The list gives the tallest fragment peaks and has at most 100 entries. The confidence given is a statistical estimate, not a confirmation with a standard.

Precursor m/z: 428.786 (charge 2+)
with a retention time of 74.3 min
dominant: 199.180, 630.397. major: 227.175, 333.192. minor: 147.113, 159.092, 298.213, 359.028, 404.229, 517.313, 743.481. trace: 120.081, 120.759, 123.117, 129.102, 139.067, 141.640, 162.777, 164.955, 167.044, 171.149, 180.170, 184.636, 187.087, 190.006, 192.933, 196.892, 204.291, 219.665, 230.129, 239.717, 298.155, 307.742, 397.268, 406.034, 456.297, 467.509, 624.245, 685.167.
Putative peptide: LILLAWK 99%
Molecular formula: C44H73N9O8
Calculated mass: 855.5582 Da
Cleavages seen: 6 of 6
Protein's organism: Candidatus Thiodictyon
Order not shown by the fragments: none
Peak assignments: 129.10 (y1-H2O), 147.11 (y1), 159.09 (imm. W), 199.18 (a2), 227.18 (b2), 298.21 (int. LLA), 333.19 (y2), 404.23 (y3), 517.31 (y4), 630.40 (y5), 743.48 (y6)

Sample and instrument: The sample was obtained from Candidatus Thiodictyon syntrophicum str. Cad16. Conditions of this sample: strain: Cad16T; genome: GCA_002813775.1; material: cells from in situ dialysis bag culture; medium: autotrophic Pfennig's medium II; setting: Lake Cadagno chemocline, in situ. Enzyme: trypsin. Fragment spectra were generated by HCD and measured on Q Exactive.